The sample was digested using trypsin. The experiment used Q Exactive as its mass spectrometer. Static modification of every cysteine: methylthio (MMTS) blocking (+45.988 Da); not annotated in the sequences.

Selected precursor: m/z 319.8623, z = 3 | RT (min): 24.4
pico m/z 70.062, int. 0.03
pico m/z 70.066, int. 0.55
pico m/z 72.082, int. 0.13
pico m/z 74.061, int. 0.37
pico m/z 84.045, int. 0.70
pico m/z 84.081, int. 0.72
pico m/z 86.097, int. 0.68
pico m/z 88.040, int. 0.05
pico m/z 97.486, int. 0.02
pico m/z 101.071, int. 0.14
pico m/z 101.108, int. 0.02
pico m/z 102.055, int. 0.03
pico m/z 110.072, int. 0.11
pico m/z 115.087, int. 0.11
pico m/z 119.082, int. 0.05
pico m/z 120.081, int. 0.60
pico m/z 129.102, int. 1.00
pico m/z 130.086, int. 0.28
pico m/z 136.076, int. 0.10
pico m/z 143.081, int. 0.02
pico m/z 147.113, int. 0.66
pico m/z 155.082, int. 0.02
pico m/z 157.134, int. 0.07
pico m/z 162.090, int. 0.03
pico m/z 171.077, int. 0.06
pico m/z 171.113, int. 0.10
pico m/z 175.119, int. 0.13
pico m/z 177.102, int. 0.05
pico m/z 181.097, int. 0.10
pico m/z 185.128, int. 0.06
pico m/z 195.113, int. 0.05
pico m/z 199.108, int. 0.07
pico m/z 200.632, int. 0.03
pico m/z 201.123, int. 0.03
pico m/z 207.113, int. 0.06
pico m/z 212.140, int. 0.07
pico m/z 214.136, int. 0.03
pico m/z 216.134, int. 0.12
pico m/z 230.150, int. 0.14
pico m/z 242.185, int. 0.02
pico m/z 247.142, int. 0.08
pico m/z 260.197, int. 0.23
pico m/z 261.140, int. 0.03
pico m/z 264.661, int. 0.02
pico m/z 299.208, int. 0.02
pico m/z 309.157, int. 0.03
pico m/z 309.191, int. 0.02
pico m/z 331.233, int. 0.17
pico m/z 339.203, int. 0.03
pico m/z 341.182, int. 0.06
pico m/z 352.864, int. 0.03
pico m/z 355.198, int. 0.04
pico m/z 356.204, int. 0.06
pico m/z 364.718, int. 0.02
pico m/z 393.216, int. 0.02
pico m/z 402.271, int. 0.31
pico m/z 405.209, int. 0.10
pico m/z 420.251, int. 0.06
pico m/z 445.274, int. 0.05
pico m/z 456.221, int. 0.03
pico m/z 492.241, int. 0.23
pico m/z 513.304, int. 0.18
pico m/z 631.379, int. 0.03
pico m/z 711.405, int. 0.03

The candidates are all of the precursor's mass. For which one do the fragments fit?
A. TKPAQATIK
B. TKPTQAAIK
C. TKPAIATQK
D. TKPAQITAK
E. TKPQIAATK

TKPTQAAIK, candidate B. The b and y ion matches total 6 for A, 8 for B, 5 for C, 5 for D and 5 for E.

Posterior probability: 99%
Annotation:
y1 147.113
y1++ 74.061
y2 260.197
y3 331.233
y4 402.271
y6 631.379
y7++ 364.718
b2 230.150
y1-H2O 129.102
y1-NH3 130.086
y2-H2O 242.185
y5-NH3 513.304
y7-NH3 711.405
y7-NH3++ 356.204
y8-NH3++ 420.251
b2-H2O 212.140
b3-H2O 309.191
b7-NH3++ 341.182
a3 299.208
AA-CO internal 115.087
AA internal 143.081
AI-CO internal 157.134
PT-CO internal 171.113
PT-H2O internal 181.097
AI internal 185.128
PT internal 199.108
Imm-P 70.066
Imm-Q-NH3 84.045
Imm-K-NH3 84.081
Imm-L/I 86.097
Imm-Q 101.071
Imm-K 101.108